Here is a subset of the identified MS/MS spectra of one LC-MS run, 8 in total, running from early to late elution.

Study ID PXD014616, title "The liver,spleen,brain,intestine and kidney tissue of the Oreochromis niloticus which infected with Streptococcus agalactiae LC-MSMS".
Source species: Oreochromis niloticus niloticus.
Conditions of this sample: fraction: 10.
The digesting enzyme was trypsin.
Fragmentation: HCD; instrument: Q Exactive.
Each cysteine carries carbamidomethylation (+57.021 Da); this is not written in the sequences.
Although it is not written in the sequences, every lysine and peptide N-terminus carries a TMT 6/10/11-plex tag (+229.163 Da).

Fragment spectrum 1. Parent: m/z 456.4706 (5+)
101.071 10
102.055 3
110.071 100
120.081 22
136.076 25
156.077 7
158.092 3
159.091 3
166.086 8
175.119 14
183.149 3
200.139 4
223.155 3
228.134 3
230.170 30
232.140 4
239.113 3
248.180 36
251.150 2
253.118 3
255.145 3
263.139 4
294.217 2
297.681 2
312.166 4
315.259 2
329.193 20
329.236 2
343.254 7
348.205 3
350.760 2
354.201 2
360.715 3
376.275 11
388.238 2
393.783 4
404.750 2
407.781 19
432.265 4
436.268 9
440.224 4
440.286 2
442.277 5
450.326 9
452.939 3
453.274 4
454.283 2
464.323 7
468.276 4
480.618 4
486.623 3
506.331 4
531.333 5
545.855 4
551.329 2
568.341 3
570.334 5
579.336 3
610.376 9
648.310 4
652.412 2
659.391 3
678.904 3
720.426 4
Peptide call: KLNLYEHTLHLQPGR via the M+1 peak - 99%
Modifications: only the fixed ones
Calculated monoisotopic mass: 2276.3159 Da
Share of listed intensity explained: 60%
Protein match: Inter-alpha-trypsin inhibitor heavy chain 2 (ITIH2, A0A669C0R3)
Order not shown by the fragments: L11-Q12
Peaks accounted for: Imm-Q = 101.071 | Imm-E = 102.055 | Imm-H = 110.071 | Imm-Y = 136.076 | y1-NH3 = 158.092 | y1 = 175.119 | int LN-CO = 200.139 | int LH-CO = 223.155 | int LN = 228.134 | intact tag = 230.170 | y2 = 232.140 | int HT = 239.113 | int LH = 251.150 | b1++ = 294.217 | y3-NH3 = 312.166 | y3 = 329.193 | b2++ = 350.760 | y6++ = 354.201 | b3++ = 407.781 | y4-NH3 = 440.224 | b7+++ = 452.939 | b7+++ isotope = 453.274 | b4++ = 464.323 | b8+++ = 486.623 | b5++ = 545.855 | y5 = 570.334 | b6++ = 610.376 | b7++ = 678.904 | b8-H2O++ = 720.426

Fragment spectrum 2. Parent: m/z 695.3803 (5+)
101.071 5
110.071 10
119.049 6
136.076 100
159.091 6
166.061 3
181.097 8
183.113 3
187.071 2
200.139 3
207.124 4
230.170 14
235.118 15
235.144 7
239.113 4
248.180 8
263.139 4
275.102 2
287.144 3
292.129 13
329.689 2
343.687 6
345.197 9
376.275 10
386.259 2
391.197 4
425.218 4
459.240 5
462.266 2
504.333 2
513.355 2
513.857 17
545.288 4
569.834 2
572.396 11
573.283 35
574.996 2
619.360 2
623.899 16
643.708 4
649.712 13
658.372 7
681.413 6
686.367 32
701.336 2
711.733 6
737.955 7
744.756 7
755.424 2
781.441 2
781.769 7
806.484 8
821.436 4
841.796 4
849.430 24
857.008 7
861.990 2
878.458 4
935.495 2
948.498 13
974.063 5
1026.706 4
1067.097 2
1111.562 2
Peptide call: N[+0.9840]NNLYVYQVGEPHTHLDGYPKPVK via the M+2 peak - 85%
Modifications: deamidation on N1
Calculated monoisotopic mass: 3469.8603 Da
Share of listed intensity explained: 83%
Protein match: Hemopexin (hpxa, A0A669C9W7)
Order not shown by the fragments: G10-E11, P12-H13, G18-Y19, P20-K21, P22-V23
Peaks accounted for: Imm-Q = 101.071 | Imm-H = 110.071 | Imm-Y = 136.076 | int GE = 187.071 | int PH-CO = 207.124 | intact tag = 230.170 | int PH = 235.118 | int YV-CO = 235.144 | int HT = 239.113 | int YV = 263.139 | int YQ = 292.129 | b1 = 345.197 | y1 = 376.275 | int NLY = 391.197 | b2 = 459.240 | y5++ = 513.857 | a3 = 545.288 | y3 = 572.396 | b3 = 573.283 | y7++ = 623.899 | y13+++ = 649.712 | a4 = 658.372 | y8++ = 681.413 | b4 = 686.367 | int PHTHLD = 701.336 | y15+++ = 711.733 | y9++ = 737.955 | y16+++ = 744.756 | y10++ = 806.484 | a5 = 821.436 | y18+++ = 841.796 | b5 = 849.430 | y11++ = 857.008 | b6 = 948.498 | y13++ = 974.063 | y5 = 1026.706 | y15++ = 1067.097 | b7 = 1111.562

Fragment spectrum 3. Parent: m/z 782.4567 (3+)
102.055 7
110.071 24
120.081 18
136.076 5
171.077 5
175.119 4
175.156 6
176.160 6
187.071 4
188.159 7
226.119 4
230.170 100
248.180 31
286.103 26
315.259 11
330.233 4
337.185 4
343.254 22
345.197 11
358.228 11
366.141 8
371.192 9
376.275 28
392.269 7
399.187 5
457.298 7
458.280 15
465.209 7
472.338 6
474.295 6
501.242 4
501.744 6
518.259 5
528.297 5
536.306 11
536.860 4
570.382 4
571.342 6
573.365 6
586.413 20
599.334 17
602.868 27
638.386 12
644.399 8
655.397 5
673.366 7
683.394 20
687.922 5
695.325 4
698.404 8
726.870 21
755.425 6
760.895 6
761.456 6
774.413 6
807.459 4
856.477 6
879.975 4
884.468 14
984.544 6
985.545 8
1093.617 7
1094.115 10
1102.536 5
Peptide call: LNIDCQEVAEKPIK via the M+1 peak - 99%
Modifications: only the fixed ones
Calculated monoisotopic mass: 2343.3441 Da
Share of listed intensity explained: 31%
Protein match: Collagen alpha-1(XII) chain (col12a1a, I3JMU3)
Order not shown by the fragments: D4-E7, V8-A9, P12-I13
Peaks accounted for: Imm-E = 102.055 | intact tag = 230.170 | a1 = 315.259 | b1 = 343.254 | y1 = 376.275 | b2 = 457.298 | y4++ = 472.338 | y5++ = 536.860 | b3 = 570.382 | y3 = 586.413 | b11++ = 879.975 | b7 = 1102.536

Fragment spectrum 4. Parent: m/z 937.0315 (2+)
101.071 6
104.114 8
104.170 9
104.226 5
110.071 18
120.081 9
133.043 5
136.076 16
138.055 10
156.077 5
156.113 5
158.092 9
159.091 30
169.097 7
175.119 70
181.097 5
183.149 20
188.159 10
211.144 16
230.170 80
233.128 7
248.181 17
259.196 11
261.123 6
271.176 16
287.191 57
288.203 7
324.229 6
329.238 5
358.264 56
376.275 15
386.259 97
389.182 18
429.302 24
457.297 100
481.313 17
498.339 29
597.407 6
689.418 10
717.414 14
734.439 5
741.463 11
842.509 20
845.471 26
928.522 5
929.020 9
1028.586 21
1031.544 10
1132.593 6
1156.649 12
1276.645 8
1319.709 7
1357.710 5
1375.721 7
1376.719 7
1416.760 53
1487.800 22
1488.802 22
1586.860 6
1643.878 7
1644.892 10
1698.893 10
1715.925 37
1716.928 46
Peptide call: GVAPYQWTGSVPILR - 99%
Modifications: only the fixed ones
Calculated monoisotopic mass: 1872.0461 Da
Share of listed intensity explained: 80%
Peptide ends: one end was not made by the enzyme
Order not shown by the fragments: G9-S10, P12-I13
Peaks accounted for: Imm-Q = 101.071 | Imm-Y = 136.076 | y1-NH3 = 158.092 | Imm-W = 159.091 | int AP = 169.097 | y1 = 175.119 | int PI-CO = 183.149 | int PI = 211.144 | intact tag = 230.170 | int PY-CO = 233.128 | a1 = 259.196 | int PY = 261.123 | y2-NH3 = 271.176 | b1 = 287.191 | y2 = 288.203 | int PIL = 324.229 | a2 = 358.264 | b2 = 386.259 | int PYQ = 389.182 | a3 = 429.302 | b3 = 457.297 | y4-NH3 = 481.313 | y4 = 498.339 | y5 = 597.407 | a5 = 689.418 | b5 = 717.414 | y7 = 741.463 | y8 = 842.509 | b6 = 845.471 | p-NH3++ = 928.522 | p-NH3++ isotope = 929.020 | y9 = 1028.586 | b7 = 1031.544 | b8 = 1132.593 | y10 = 1156.649 | b10 = 1276.645 | y11 = 1319.709 | b11-H2O = 1357.710 | b11 = 1375.721 | b11 isotope = 1376.719 | y12 = 1416.760 | y13 = 1487.800 | y13 isotope = 1488.802 | y14 = 1586.860

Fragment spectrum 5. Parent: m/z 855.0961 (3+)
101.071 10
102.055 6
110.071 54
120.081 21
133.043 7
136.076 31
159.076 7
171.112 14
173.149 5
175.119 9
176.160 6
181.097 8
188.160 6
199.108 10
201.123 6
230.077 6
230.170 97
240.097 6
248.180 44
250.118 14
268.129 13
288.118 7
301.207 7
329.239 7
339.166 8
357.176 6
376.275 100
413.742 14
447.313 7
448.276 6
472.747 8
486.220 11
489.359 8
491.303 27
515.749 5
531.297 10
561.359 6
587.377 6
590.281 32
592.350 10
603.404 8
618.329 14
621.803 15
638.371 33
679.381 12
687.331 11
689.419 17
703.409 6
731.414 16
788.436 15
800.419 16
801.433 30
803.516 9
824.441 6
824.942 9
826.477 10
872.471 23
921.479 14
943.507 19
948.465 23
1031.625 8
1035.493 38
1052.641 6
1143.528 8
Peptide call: VSDSLGCSPTSAEVAAYFDK via the M+1 peak - 99%
Modifications: only the fixed ones
Calculated monoisotopic mass: 2561.2725 Da
Share of listed intensity explained: 52%
Protein match: Kynureninase (KYNU, A0A669BMG9)
Order not shown by the fragments: S2-D3, P9-V14
Peaks accounted for: Imm-E = 102.055 | Imm-F = 120.081 | Imm-C(cam) = 133.043 | Imm-Y = 136.076 | intact tag = 230.170 | int SAE = 288.118 | b1 = 329.239 | int PTSA = 357.176 | y1 = 376.275 | int PTSAE = 486.220 | y2 = 491.303 | b3 = 531.297 | b4 = 618.329 | y3 = 638.371 | b5 = 731.414 | b6 = 788.436 | y4 = 801.433 | y5 = 872.471 | y6 = 943.507 | b7 = 948.465 | b8 = 1035.493

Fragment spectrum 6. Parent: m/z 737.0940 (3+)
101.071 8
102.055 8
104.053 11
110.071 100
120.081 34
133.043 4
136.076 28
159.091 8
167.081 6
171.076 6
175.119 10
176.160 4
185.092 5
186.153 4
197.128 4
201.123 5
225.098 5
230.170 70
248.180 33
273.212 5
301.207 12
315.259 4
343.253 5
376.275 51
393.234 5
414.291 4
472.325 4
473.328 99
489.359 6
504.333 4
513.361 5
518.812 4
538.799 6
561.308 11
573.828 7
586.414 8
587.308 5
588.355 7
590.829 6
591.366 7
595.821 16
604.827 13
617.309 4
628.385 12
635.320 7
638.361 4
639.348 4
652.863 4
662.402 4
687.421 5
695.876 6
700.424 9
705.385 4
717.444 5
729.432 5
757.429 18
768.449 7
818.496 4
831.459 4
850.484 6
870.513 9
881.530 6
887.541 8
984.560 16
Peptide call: AIVDELNHSISLVDPK via the M+1 peak - 99%
Modifications: only the fixed ones
Calculated monoisotopic mass: 2207.2567 Da
Share of listed intensity explained: 61%
Protein match: Canopy FGF signaling regulator 1 (cnpy1, A0A669DCT5)
Order not shown by the fragments: S11-L12
Peaks accounted for: Imm-E = 102.055 | Imm-H = 110.071 | int SI = 201.123 | int HS = 225.098 | intact tag = 230.170 | a1 = 273.212 | b1 = 301.207 | y1 = 376.275 | b2 = 414.291 | y2 = 473.328 | b3 = 513.361 | b8++ = 561.308 | y3 = 588.355 | b9-H2O++ = 595.821 | b9++ = 604.827 | b4 = 628.385 | y4 = 687.421 | b11-H2O++ = 695.876 | a5 = 729.432 | b5 = 757.429 | b6 = 870.513 | y6 = 887.541 | b7 = 984.560

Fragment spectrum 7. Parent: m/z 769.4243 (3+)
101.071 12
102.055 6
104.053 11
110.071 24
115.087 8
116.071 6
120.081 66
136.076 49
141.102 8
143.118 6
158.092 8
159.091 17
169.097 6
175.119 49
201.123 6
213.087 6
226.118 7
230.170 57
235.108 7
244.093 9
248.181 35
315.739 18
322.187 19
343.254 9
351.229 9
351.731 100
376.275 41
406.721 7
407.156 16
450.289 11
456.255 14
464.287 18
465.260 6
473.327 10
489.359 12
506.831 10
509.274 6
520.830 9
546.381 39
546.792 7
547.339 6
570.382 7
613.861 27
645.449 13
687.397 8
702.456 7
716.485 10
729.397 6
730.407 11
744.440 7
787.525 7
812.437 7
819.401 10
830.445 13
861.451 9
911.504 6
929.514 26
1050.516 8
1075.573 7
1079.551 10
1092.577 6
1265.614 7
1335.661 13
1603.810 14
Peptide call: KDPQLADFIWETLDR via the M+1 peak - 99%
Modifications: only the fixed ones
Calculated monoisotopic mass: 2304.2520 Da
Share of listed intensity explained: 43%
Order not shown by the fragments: K1-D2, P3-Q4, A6-D7, W10-D14
Peaks accounted for: Imm-Q = 101.071 | Imm-E = 102.055 | Imm-F = 120.081 | y1-NH3 = 158.092 | Imm-W = 159.091 | y1 = 175.119 | intact tag = 230.170 | b2++ = 351.731 | b4++ = 464.287 | b5++ = 520.830 | b6-H2O++ = 547.339 | b7++ = 613.861 | b8++ = 687.397 | b2 = 702.456 | y6 = 819.401 | y8 = 1079.551 | y10 = 1265.614 | y13 = 1603.810

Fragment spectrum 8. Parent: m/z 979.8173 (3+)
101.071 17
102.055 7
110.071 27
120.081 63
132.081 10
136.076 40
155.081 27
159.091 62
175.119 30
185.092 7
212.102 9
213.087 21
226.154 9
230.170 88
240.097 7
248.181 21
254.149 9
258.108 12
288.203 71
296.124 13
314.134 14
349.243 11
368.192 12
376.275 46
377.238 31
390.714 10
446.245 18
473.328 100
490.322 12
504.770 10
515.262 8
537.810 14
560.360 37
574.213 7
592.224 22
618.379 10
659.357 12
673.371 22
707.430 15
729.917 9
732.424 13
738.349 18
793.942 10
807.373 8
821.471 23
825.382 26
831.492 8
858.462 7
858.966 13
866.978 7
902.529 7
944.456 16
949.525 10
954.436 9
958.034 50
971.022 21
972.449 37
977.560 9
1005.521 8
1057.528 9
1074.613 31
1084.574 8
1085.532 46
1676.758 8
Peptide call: TDYESFLPDTYDWPGVNFSPK via the M+1 peak - 99%
Modifications: only the fixed ones
Calculated monoisotopic mass: 2935.4322 Da
Share of listed intensity explained: 63%
Protein match: Malic enzyme (ME2, A0A669BWC1)
Order not shown by the fragments: T1-D2, Y3-E4, P8-D12, G15-V16
Peaks accounted for: Imm-E = 102.055 | Imm-F = 120.081 | Imm-Y = 136.076 | int PG = 155.081 | Imm-W = 159.091 | int SP = 185.092 | int PD = 213.087 | intact tag = 230.170 | int PGV = 254.149 | int PDT-H2O = 296.124 | int PDT = 314.134 | int PGVN = 368.192 | y1 = 376.275 | b2 = 446.245 | y2 = 473.328 | int PGVNF = 515.262 | y8++ = 537.810 | y3 = 560.360 | int PDTYD = 592.224 | y4 = 707.430 | b4 = 738.349 | b5-H2O = 807.373 | y5 = 821.471 | b5 = 825.382 | y6-H2O = 902.529 | a6 = 944.456 | b6-H2O = 954.436 | b6 = 972.449 | y7 = 977.560 | y8 = 1074.613 | b7 = 1085.532 | b12 = 1676.758